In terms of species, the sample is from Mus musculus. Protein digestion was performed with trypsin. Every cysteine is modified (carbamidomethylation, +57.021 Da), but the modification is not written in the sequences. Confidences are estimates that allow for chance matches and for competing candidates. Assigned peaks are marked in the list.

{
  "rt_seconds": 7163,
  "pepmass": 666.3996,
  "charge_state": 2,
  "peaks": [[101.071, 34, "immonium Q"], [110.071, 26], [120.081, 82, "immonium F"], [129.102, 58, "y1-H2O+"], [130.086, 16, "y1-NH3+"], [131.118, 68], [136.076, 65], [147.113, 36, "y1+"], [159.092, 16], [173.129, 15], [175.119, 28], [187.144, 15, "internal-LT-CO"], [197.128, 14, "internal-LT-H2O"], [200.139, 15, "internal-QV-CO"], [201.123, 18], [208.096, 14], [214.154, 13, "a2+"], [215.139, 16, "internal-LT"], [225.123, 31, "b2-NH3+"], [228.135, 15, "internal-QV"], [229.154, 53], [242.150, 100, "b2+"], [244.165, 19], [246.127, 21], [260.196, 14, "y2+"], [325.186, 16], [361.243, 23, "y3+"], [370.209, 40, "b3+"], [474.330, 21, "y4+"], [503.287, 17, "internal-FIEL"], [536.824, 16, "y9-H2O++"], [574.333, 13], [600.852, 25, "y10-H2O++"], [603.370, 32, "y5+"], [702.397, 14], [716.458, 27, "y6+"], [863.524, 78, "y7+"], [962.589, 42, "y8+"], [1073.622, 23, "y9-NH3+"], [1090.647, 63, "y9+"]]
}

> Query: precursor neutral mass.
First m/z − 1.00728, then × 2: 1330.785 Da.

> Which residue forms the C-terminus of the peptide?
K, lysine.

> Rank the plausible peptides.
LQQVFIELTLK
Chance of being right: 0.99
Next best: n/a

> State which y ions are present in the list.
y1, y2, y3, y4, y5, y6, y7, y8 and y9.